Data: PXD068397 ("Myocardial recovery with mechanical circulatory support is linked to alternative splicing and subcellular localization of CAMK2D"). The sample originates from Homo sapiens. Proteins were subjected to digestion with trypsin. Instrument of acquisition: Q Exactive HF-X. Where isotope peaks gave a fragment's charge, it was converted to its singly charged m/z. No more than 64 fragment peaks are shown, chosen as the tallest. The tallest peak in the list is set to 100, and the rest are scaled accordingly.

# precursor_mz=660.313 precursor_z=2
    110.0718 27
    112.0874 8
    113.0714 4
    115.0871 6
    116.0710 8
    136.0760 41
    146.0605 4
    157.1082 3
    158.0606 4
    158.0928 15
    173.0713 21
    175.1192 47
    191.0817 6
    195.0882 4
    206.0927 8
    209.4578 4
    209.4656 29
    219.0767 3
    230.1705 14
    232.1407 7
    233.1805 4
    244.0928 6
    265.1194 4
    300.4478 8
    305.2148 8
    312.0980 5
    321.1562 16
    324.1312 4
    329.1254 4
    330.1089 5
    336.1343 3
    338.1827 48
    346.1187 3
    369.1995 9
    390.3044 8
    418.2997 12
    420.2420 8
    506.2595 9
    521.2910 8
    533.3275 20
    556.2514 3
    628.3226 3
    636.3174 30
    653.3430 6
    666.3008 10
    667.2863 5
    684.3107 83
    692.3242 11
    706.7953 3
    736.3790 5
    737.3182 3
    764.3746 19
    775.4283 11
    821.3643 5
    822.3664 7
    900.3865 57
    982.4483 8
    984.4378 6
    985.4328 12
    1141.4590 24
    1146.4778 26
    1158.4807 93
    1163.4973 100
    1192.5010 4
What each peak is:
- 112.0874: immonium R-NH3
- 136.0760: immonium Y
- 157.1082: y1-H2O
- 158.0928: y1-NH3
- 175.1192: y1
- 305.2148: whole tag
- 321.1562: y2-NH3
- 338.1827: y2
- 420.2420: b1
- 521.2910: b2
- 556.2514: y3
- 636.3174: b3
- 666.3008: y4-H2O
- 667.2863: y4-NH3
- 684.3107: y4
- 736.3790: a4
- 764.3746: b4
- 900.3865: y6
- 982.4483: b5
Best match: [TMTpro]-DTDQW[Dioxidation]YR (prob. 90%)
Modifications: a TMTpro tag on the N-terminus and dioxidation on W5
Calculated monoisotopic mass: 1318.6114 Da
Intensity explained: 42%
Backbone bonds with an ion: 6 of 6
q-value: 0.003
From protein: Titin (TTN, Q8WZ42)
Position in protein: 30311-30317
Organism: Homo sapiens
Order not fixed by the main ion series: none